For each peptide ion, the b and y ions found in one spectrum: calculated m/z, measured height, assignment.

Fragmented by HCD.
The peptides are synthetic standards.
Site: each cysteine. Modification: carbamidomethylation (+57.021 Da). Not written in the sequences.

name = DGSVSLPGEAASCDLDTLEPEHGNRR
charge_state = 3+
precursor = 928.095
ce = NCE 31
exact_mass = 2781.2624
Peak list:
173.06 | 21 (b2);
175.12 | 33 (y1);
260.09 | 110 (b3);
320.18 | 9 (y5^2);
331.22 | 4 (y2);
359.16 | 22 (b4);
433.22 | 27 (y7^2);
446.19 | 42 (b5);
497.74 | 5 (y8^2);
502.28 | 8 (y4);
559.27 | 17 (b6);
604.81 | 44 (y10^2);
639.34 | 42 (y5);
662.32 | 8 (y11^2);
718.87 | 63 (y12^2);
776.38 | 10 (y13^2);
856.39 | 11 (y14^2);
865.44 | 58 (y7);
899.91 | 39 (y15^2);
935.43 | 44 (y16^2);
970.95 | 69 (y17^2);
994.48 | 6 (y8);
1035.47 | 24 (y18^2);
1063.98 | 61 (y19^2);
1112.51 | 999 (y20^2);
1169.05 | 59 (y21^2);
1208.61 | 65 (y10);
1212.56 | 146 (y22^2);
1262.10 | 10 (y23^2);
1305.61 | 7 (y24^2);
1436.72 | 23 (y12)
END

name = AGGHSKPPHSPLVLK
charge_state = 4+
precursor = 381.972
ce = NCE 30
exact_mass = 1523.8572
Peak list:
129.07 | 142 (b2);
147.11 | 999 (y1);
260.20 | 332 (y2);
285.20 | 175 (y5^2);
290.48 | 75 (b9^3);
359.27 | 151 (y3);
397.25 | 189 (y7^2);
435.22 | 85 (b9^2);
445.78 | 91 (y8^2);
447.27 | 240 (y12^3);
460.26 | 69 (b14^3);
472.35 | 80 (y4);
478.74 | 230 (b10^2);
485.28 | 505 (y14^3);
494.30 | 303 (y9^2);
569.40 | 179 (y5);
583.81 | 169 (b12^2);
656.43 | 219 (y6)
END

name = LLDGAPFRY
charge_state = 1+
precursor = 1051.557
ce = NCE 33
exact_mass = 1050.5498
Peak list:
227.18 | 7 (b2);
338.18 | 17 (y2);
342.20 | 4 (b3);
399.22 | 8 (b4);
470.26 | 15 (b5);
485.25 | 4 (y3);
567.31 | 5 (b6);
582.30 | 55 (y4);
653.34 | 18 (y5);
710.36 | 999 (y6);
714.38 | 5 (b7);
825.39 | 27 (y7);
870.48 | 56 (b8);
938.47 | 3 (y8)
END

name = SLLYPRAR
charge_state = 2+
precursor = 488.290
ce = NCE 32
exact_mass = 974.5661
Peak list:
175.12 | 427 (y1);
201.12 | 999 (b2);
246.16 | 65 (y2);
250.16 | 203 (y4^2);
314.21 | 491 (b3);
331.69 | 272 (y5^2);
388.23 | 448 (y6^2);
402.26 | 16 (y3);
444.77 | 171 (y7^2);
477.27 | 22 (b4);
499.31 | 615 (y4);
662.37 | 394 (y5);
730.42 | 109 (b6);
775.46 | 346 (y6);
801.46 | 88 (b7)
END

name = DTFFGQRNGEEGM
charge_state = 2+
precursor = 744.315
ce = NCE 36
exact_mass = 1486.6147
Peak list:
150.06 | 668 (y1);
207.08 | 397 (y2);
217.08 | 467 (b2);
336.12 | 47 (y3);
364.15 | 199 (b3);
511.22 | 43 (b4);
512.24 | 25 (b9^2);
562.74 | 16 (y10^2);
568.24 | 42 (b5);
696.30 | 10 (b6);
792.33 | 246 (y7);
852.40 | 95 (b7);
920.39 | 136 (y8);
966.44 | 56 (b8);
977.41 | 999 (y9);
1023.46 | 46 (b9);
1124.48 | 656 (y10);
1152.51 | 185 (b10);
1271.55 | 114 (y11);
1281.55 | 83 (b11);
1338.57 | 29 (b12)
END

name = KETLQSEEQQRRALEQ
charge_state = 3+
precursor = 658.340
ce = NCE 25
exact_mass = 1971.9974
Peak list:
147.08 | 171 (y1);
258.14 | 103 (b2);
276.12 | 18 (y2);
359.19 | 52 (b3);
389.20 | 10 (y3);
472.28 | 56 (b4);
514.78 | 116 (y8^2);
579.30 | 160 (y9^2);
600.34 | 36 (b5);
679.34 | 14 (b11^2);
687.34 | 270 (y11^2);
751.37 | 291 (y12^2);
757.39 | 12 (b12^2);
807.91 | 184 (y13^2);
816.41 | 28 (b7);
858.44 | 953 (y14^2);
913.97 | 154 (b15^2);
922.96 | 999 (y15^2);
945.45 | 17 (b8)
END